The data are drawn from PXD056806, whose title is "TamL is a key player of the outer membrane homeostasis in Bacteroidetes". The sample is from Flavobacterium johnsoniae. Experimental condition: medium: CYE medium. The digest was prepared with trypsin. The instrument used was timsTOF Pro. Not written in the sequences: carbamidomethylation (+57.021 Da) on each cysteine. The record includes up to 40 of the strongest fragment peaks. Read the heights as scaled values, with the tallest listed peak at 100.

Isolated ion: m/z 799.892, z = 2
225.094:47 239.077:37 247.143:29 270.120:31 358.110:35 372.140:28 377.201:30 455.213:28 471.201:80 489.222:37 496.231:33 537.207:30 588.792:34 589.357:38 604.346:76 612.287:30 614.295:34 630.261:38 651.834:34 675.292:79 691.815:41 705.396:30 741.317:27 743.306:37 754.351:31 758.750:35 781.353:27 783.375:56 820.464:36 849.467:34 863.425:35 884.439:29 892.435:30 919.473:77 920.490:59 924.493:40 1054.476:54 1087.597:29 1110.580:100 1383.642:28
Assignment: CNTLWTSFVLETK
Confidence: fairly confident
Modifications: only the fixed ones | Calculated monoisotopic mass: 1597.7810 Da | Intensity explained: 25% | Bonds covered: 4 of 12 | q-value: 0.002 | Protein match: Zn-dependent hydrolase of the beta-lactamase fold-like protein (Fjoh_4699, A5FAR2) | Taxon: Flavobacterium johnsoniae | Residues whose order the peaks leave open: C1-L4, T6-F8, V9-L10, E11-K13
Peak annotations: 1110.580 (y9), 471.201 (b4-18), 675.292 (b5), 924.493 (y8), 589.357 (y5), 489.222 (b4), 377.201 (y3)